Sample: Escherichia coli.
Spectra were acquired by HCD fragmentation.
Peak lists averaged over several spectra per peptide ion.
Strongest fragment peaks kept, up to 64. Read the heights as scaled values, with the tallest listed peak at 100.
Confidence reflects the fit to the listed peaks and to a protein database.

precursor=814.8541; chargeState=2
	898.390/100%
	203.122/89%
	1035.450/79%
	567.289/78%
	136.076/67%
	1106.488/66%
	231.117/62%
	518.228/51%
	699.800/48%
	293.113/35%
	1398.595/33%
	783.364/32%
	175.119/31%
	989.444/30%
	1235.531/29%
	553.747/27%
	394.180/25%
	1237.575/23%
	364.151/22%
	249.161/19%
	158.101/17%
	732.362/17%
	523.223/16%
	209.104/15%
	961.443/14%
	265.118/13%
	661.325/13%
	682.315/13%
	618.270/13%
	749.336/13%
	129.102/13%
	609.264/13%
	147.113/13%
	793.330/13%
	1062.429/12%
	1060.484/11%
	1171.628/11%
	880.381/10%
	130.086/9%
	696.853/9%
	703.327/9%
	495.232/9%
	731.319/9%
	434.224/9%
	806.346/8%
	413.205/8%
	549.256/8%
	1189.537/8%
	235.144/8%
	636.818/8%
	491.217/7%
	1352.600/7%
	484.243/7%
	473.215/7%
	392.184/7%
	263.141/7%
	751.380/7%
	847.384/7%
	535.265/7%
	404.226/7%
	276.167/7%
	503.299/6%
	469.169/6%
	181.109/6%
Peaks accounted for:
- y1, 175.119
- y2, 276.167
- y3, 404.226
- y4, 567.289
- y5, 682.315
- y6, 783.364
- y6(2+), 392.184
- y7, 898.390
- y8, 1035.450
- y8(2+), 518.228
- y9, 1106.488
- y9(2+), 553.747
- y10, 1235.531
- y10(2+), 618.270
- y11, 1398.595
- y11(2+), 699.800
- y12(2+), 749.336
- b2, 231.117
- b3, 394.180
- b4, 523.223
- b6, 731.319
- b9, 1062.429
- y7-18, 880.381
- y10-18(2+), 609.264
- a2, 203.122
- a4, 495.232
- a6, 703.327
- prec-17(2+), 806.346
- internal-AH-28, 181.109
- internal-AH, 209.104
- internal-VY-28, 235.144
- internal-VY, 263.141
- internal-YE-28, 265.118
- internal-YE, 293.113
- internal-YEA, 364.151
- internal-HS[Formyl]TD, 469.169
- Y immonium, 136.076
Suggested sequence: MVYEAHS[Formyl]TDYQTR
Certainty: 0.98
Mods: formylation on S7 | Calculated monoisotopic mass: 1627.6937 Da | Share of listed intensity explained: 78% | Cleavages seen: 12 of 12 | Order not shown by the fragments: none